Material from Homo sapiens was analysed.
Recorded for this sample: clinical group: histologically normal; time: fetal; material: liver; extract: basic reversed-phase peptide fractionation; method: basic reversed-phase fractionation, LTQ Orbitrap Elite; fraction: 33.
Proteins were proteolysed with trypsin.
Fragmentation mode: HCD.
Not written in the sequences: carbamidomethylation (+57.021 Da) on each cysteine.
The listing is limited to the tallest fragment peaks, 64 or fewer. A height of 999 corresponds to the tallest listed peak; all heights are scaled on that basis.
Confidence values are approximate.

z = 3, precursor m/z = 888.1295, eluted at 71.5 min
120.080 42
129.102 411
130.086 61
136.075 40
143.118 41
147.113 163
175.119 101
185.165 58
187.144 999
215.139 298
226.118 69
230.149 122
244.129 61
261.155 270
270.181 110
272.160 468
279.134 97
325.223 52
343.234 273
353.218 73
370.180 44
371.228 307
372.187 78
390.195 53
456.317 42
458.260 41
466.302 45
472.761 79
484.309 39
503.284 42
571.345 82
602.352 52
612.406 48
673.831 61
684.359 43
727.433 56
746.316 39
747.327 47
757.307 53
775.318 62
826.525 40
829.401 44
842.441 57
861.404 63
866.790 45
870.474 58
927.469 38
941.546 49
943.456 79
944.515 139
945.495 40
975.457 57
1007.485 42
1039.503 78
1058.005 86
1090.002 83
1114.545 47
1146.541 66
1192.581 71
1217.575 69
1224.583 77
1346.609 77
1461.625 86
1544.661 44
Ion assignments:
147.11	y1+ +K
261.16	y2+ +N
390.20	y3+ +E
503.28	y4+ +L
602.35	y5+ +V
944.52	y8+ +ARD
472.76	y8++
673.83	y12++
861.40	y15++ +LM(+15.99)D
975.46	y17++ +LD
1039.50	y18++ +K
215.14	b2+ +TI
272.16	b3+ +G
371.23	b4+ +V
484.31	b5+ +I
129.10	y1-H2O+
130.09	y1-NH3+
244.13	y2-NH3+
372.19	y3-H2O+
829.40	y15-CH4SO++
943.46	y17-CH4SO++
353.22	b4-H2O+
466.30	b5-H2O+
187.14	a2+
343.23	a4+
456.32	a5+
866.79	precursor-CH4SO+++
230.15	int. TK
270.18	int. IGV
458.26	int. TKLD
What it could be:
1. TIGVITKLDLM(+15.99)DEGTDARDVLENK 0.99
Chemical formula: C112H192N30O42S | Error: +5.1 ppm | Intensity explained: 70% | Bond coverage: 14 of 23 | Neutral mass: 2661.367 Da | Residues the ladder does not order: T1-I2, L8-D9, L10-D12, E13-D16, A17-D19